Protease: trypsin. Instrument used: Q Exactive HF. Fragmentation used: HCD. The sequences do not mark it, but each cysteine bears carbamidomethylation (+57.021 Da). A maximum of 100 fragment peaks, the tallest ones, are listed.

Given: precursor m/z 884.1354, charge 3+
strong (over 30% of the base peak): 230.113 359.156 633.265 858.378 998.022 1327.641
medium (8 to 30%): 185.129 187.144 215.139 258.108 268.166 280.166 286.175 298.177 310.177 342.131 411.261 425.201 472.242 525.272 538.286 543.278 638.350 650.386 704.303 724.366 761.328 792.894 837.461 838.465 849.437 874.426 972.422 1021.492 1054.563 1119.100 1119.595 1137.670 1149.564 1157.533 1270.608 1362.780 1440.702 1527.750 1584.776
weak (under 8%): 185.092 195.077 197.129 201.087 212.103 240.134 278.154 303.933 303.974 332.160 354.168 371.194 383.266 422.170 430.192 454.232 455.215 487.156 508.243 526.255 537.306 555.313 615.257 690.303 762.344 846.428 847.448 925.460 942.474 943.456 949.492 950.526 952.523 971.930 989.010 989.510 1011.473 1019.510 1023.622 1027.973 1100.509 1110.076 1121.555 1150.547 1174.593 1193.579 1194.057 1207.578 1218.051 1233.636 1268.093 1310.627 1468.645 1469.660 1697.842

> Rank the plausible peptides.
AITQELPSLLGSIGLGKNPGAPNCDK (0.99)

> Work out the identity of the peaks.
internal PS 185.092
b2 185.129
internal IT-28 187.144
internal IT-18 197.129
internal NP 212.103
internal IT 215.139
internal TQ 230.113
internal QE 258.108
b3-18 268.166
internal LPS-18 280.166
b3 286.175
internal LPS 298.177
internal TQE 359.156
internal QEL 371.194
internal LPSL 411.261
y3 422.170
internal ITQE 472.242
b5-18 525.272
b5-17 526.255
b5 543.278
internal PSLLGS 555.313
y5-18 615.257
y5 633.265
b6-18 638.350
y6 704.303
y7 761.328
y16^2 792.894
y17^2 849.437
y8 858.378
y19^2 949.492
y9 972.422
y20-18^2 989.010
y20-17^2 989.510
y20^2 998.022
y21^2 1054.563
y10 1100.509
y22-18^2 1110.076
y22^2 1119.100
y22^2+i 1119.595
y11 1157.533
y23-17^2 1174.593
y24^2 1233.636
y12 1270.608
y13-17 1310.627
y13 1327.641
b14-18 1362.780
y14 1440.702
y15 1527.750
y16 1584.776
y17 1697.842

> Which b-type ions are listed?
b2, b3 and b5.

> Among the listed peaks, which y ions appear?
y3, y5, y6, y7, y8, y9, y10, y11, y12, y13, y14, y15, y16, y17, y19, y20, y21, y22 and y24.